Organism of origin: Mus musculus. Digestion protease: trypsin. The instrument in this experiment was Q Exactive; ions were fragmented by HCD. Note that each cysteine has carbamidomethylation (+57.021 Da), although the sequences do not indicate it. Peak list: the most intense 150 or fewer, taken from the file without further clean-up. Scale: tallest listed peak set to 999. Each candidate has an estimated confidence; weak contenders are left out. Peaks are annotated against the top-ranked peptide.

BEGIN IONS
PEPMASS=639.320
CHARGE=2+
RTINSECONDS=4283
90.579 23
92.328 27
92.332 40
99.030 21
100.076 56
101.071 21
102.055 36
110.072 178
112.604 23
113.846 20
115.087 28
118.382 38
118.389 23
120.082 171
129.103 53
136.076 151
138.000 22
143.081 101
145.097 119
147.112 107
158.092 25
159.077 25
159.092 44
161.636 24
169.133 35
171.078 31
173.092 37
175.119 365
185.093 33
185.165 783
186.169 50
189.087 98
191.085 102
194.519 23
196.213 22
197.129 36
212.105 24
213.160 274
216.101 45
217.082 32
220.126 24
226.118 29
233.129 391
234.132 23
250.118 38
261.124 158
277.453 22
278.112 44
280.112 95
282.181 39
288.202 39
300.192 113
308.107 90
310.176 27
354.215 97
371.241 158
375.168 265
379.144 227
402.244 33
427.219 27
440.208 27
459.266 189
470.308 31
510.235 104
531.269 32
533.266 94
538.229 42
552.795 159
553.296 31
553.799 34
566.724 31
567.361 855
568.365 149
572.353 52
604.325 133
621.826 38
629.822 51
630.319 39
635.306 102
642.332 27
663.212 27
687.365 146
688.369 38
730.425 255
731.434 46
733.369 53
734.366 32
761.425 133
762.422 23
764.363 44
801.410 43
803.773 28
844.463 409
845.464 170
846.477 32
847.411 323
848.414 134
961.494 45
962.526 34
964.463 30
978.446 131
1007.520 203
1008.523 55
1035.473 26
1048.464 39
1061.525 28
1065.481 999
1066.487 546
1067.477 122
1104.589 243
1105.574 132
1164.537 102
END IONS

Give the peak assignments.
mz,ion
175.12,y1
288.20,y2
604.33,y5
733.37,y6
847.41,y7
978.45,y8
1065.48,y9
1164.54,y10
213.16,b2
300.19,b3
158.09,y1-17
1048.46,y9-17
282.18,b3-18
185.17,a2
102.06,E immonium
186.17,a2 isotope
734.37,y6 isotope
848.41,y7 isotope
1066.49,y9 isotope

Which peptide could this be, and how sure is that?
IVSMNENMALR (near certain)

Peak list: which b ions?
b2 and b3.

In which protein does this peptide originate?
Phosphatidate cytidylyltransferase, mitochondrial (Tamm41, Q3TUH1), residues 140 to 150.

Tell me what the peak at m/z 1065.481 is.
For m/z 1065.481, the assignment is y9: the last 9 residues (SMNENMALR), charge 1+.

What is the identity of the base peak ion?
The peak at m/z 1065.481 comes from y9, that is, the last 9 residues (SMNENMALR), charge 1+.